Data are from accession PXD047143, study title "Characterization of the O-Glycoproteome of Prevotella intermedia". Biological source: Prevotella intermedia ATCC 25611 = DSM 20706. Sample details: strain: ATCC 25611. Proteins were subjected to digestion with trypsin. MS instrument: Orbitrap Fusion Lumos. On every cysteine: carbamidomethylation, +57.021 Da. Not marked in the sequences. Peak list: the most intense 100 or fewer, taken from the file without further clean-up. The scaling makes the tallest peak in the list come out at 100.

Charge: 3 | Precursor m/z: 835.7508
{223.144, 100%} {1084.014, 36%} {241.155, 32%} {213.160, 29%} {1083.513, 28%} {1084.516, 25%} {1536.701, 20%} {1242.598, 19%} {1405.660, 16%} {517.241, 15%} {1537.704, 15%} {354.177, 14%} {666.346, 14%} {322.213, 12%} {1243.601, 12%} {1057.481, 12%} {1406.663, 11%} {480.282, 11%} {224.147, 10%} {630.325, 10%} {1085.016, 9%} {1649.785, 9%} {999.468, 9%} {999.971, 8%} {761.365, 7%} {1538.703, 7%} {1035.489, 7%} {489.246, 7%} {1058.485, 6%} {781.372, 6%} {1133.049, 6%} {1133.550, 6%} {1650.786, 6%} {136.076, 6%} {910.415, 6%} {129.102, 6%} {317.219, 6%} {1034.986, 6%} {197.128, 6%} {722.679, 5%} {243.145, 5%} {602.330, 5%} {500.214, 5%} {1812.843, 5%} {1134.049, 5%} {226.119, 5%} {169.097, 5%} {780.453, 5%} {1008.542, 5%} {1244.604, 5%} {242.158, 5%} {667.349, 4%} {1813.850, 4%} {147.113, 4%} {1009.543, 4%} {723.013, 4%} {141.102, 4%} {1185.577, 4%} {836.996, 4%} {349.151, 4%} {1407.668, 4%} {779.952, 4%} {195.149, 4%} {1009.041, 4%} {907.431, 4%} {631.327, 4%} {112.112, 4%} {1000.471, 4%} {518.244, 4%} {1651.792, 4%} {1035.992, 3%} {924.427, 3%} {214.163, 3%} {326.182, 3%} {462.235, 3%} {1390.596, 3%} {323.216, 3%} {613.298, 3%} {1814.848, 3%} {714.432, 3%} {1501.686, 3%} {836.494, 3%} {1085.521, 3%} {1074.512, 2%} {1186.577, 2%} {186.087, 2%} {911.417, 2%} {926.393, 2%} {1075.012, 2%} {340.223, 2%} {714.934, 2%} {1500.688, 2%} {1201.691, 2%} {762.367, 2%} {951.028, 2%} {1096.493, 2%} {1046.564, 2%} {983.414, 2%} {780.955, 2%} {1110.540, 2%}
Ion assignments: 112.11: a_1 | 129.10: y_1-H2O | 136.08: imm(Y) | 141.10: int(PA-CO) | 147.11: y_1 | 169.10: int(PA) | 186.09: int(GQ) | 197.13: int(VP) | 213.16: a_2 | 214.16: a_2 isotope | 223.14: b_2-H2O | 224.15: b_2-H2O isotope | 226.12: int(PAG) | 241.16: b_2 | 242.16: b_2 isotope | 317.22: y_3 | 322.21: b_3-H2O | 323.22: b_3-H2O isotope | 340.22: b_3 | 349.15: int(GQY) | 354.18: int(PAGQ) | 462.24: int(GQYI) | 480.28: y_4 | 517.24: int(PAGQY) | 518.24: int(PAGQY) isotope | 630.33: int(PAGQYI) | 631.33: int(PAGQYI) isotope | 666.35: y_6 | 667.35: y_6 isotope | 722.68: y_19+++ | 723.01: y_19+++ isotope | 781.37: y_7 | 910.42: y_8 | 911.42: y_8 isotope | 999.47: y_17++ | 999.97: y_17++ isotope | 1000.47: y_17++ 2nd isotope | 1034.99: y_18++ | 1035.49: y_18++ isotope | 1035.99: y_18++ 2nd isotope | 1057.48: y_9 | 1058.49: y_9 isotope | 1074.51: y_19-H2O++ | 1075.01: y_19-H2O++ isotope | 1083.51: y_19++ | 1084.01: y_19++ isotope | 1084.52: y_19++ 2nd isotope | 1085.02: y_19++ 3rd isotope | 1133.05: y_20++ | 1133.55: y_20++ isotope | 1134.05: y_20++ 2nd isotope | 1185.58: y_10 | 1186.58: y_10 isotope | 1242.60: y_11 | 1243.60: y_11 isotope | 1244.60: y_11 2nd isotope | 1405.66: y_12 | 1406.66: y_12 isotope | 1407.67: y_12 2nd isotope | 1536.70: y_13 | 1537.70: y_13 isotope | 1538.70: y_13 2nd isotope | 1649.79: y_14 | 1650.79: y_14 isotope | 1651.79: y_14 2nd isotope | 1812.84: y_15 | 1813.85: y_15 isotope | 1814.85: y_15 2nd isotope
Peptide candidates: {"(+26)-ITVPAGQYIMYGKFEDGEYGIK": "very likely, 85%", "something else": "long shot, 15%"}
Precursor mass error: +0.3 ppm
Share of listed intensity explained: 86%
Bonds covered: 17 of 21
Precursor neutral mass: 2504.231 Da